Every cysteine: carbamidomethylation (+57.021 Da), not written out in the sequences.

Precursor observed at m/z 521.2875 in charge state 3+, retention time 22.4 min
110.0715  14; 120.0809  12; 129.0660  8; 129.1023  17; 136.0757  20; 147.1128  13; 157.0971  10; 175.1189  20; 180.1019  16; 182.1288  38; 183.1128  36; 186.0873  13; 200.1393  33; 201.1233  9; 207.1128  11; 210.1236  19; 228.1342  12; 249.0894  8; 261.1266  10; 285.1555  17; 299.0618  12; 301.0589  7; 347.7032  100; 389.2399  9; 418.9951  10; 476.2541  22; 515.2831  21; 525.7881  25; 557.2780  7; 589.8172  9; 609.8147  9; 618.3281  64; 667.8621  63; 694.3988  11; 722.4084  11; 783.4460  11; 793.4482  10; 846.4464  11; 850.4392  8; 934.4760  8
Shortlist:
1. QVVGQVAADIRSYR, 99%
Calculated monoisotopic mass: 1560.8372 Da | Intensity explained: 66% | Cleavages seen: 7 of 13 | From protein: Large ribosomal subunit protein uL6 (rplF, B6EPU0) | Protein positions: 139-152 | Measured neutral mass: 1560.841 Da | Order not shown by the fragments: Q1-V2, A7-D9, I10-Y13
Peak assignments: 347.7032 is y5^2+ | 618.3281 is y11^2+ | 667.8621 is y12^2+ | 200.1393 is a2 | 525.7881 is y9^2+ | 476.2541 is y8^2+ | 515.2831 is precursor-H2O^3+ | 136.0757 is imm. Y | 175.1189 is y1 | 210.1236 is b2-H2O | 129.1023 is int. VG-CO | 285.1555 is int. VGQ | 186.0873 is int. GQ | 228.1342 is b2 | 694.3988 is y5 | 157.0971 is int. VG | 589.8172 is y10^2+ | 609.8147 is y11-NH3^2+ | 850.4392 is b9-H2O | 934.4760 is y8-NH3

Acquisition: The analysed material came from Aliivibrio salmonicida LFI1238. Conditions of this sample: strain: LFI1238; medium: minimal medium with 1% beta-chitin as sole carbon source; time: mid-exponential phase. The protein sample was treated with trypsin for digestion. Spectra were recorded on Q Exactive using HCD fragmentation.